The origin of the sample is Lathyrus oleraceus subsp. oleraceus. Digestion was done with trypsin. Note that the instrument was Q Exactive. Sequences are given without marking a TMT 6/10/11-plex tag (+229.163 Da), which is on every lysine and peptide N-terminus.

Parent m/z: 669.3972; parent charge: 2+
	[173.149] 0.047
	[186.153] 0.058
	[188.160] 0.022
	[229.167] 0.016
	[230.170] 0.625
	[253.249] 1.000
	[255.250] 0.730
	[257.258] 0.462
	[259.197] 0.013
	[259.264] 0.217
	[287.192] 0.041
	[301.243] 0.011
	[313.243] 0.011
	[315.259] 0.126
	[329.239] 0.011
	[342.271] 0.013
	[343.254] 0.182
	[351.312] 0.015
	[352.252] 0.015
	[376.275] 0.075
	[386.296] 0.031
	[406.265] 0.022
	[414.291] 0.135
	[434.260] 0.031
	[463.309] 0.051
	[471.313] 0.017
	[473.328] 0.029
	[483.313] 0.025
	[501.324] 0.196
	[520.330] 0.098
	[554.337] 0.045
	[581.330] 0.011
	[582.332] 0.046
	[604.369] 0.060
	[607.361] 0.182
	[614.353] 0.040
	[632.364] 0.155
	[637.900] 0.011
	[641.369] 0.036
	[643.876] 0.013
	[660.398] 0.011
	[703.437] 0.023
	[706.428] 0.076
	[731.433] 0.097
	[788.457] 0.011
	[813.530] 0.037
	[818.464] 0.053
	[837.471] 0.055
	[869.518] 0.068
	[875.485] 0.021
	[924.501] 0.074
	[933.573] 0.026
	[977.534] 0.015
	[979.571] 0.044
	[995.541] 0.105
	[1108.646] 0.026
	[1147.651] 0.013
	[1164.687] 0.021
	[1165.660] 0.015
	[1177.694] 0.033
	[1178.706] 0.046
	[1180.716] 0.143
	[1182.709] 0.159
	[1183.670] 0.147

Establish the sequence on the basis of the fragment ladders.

The 2+ precursor at m/z 669.3972 corresponds to a neutral mass of 1336.780 Da.

In the y series, reading runs from the C-terminus and begins at water plus a proton (19.018):
y1 376.275: +357.257 = K(+229.16)
y2 463.309: +87.034 = S
y3 520.330: +57.021 = G
y4 607.361: +87.031 = S
y5 706.428: +99.067 = V
y6 837.471: +131.043 = M
y7 924.501: +87.030 = S
y8 995.541: +71.040 = A
Subtract the last y ion from the whole peptide (MH+): 342.25 = L/I with the terminal +229.16

b series, read from the N-terminus, starting from a proton (1.007):
b1 343.254: +342.247 = L/I with the terminal +229.16
b2 414.291: +71.037 = A
b3 501.324: +87.033 = S
b4 632.364: +131.040 = M
b5 731.433: +99.069 = V
b6 818.464: +87.031 = S
b7 875.485: +57.021 = G
Step from the last b ion to MH+ less water: 444.29 = a mass that would fit K(+229.16) + S

The peptide comes out as LASMVSGSK, calculated mass 1336.779 Da. The masses do not tell L from I, so that choice is not read from the ladders.

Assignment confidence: 0.99
Annotation: 230.170 = cleaved tag; 315.259 = a1+; 343.254 = b1+; 376.275 = y1+; 386.296 = a2+; 414.291 = b2+; 463.309 = y2+; 473.328 = a3+; 483.313 = b3-H2O+; 501.324 = b3+; 520.330 = y3+; 604.369 = a4+; 607.361 = y4+; 614.353 = b4-H2O+; 632.364 = b4+; 660.398 = precursor-H2O++; 703.437 = a5+; 706.428 = y5+; 731.433 = b5+; 818.464 = b6+; 837.471 = y6+; 875.485 = b7+; 924.501 = y7+; 977.534 = y8-H2O+; 995.541 = y8+